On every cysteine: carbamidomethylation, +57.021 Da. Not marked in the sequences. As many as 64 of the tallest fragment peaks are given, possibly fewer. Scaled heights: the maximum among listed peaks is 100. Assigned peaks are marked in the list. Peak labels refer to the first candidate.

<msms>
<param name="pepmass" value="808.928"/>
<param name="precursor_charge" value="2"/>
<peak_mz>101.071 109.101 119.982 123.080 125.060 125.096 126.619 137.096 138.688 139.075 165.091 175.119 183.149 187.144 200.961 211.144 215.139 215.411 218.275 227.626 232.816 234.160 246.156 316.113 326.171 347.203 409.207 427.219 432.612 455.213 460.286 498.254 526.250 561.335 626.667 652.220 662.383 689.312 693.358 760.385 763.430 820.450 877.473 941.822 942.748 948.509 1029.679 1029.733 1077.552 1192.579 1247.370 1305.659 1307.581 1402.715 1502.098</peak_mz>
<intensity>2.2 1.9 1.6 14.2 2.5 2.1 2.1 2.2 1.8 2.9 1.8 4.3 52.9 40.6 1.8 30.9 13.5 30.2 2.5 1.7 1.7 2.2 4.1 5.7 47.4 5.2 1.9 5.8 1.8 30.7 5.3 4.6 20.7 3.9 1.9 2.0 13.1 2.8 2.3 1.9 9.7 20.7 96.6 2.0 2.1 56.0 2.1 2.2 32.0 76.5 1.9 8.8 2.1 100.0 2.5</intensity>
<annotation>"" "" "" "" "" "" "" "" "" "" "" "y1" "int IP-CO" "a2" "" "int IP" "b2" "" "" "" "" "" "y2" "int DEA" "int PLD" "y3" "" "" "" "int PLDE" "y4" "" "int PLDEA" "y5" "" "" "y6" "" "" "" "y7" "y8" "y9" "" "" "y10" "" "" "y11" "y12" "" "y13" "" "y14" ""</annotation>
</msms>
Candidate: TIPLDEAGGTTTLTAR [almost certain]
Mods: none
Chemical formula: C68H117N19O26
Theoretical neutral mass: 1615.8417 Da
Backbone bonds with an ion: 14 of 15
Protein's organism: Synechocystis sp.
Stretches of unproven order: T1-I2

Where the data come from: The sample derives from Synechocystis sp. PCC 6803. The study combined ribosome profiling and deep proteomics to identify nested genes in the cyanobacterium Synechocystis sp. PCC 6803. FLAG-tagged proteins, including nested-gene products and their host-gene products, with sfGFP-FLAG as control, were expressed from a rhamnose-inducible plasmid and subjected to anti-FLAG co-immunoprecipitation in triplicate. The sample: strain: PCC 6803; material: cells; genotype: wild type with plasmid pVZ322S expressing Chr1_116115-3xFLAG; treatment: bait: Chr1_116115-3xFLAG; time: 24 h after rhamnose induction; medium: CD medium (high-density cultivation); extract: anti-FLAG co-immunoprecipitation eluate. Proteins were proteolysed with trypsin. The instrument in this experiment was Q Exactive HF. Where isotope peaks gave a fragment's charge, it was converted to its singly charged m/z.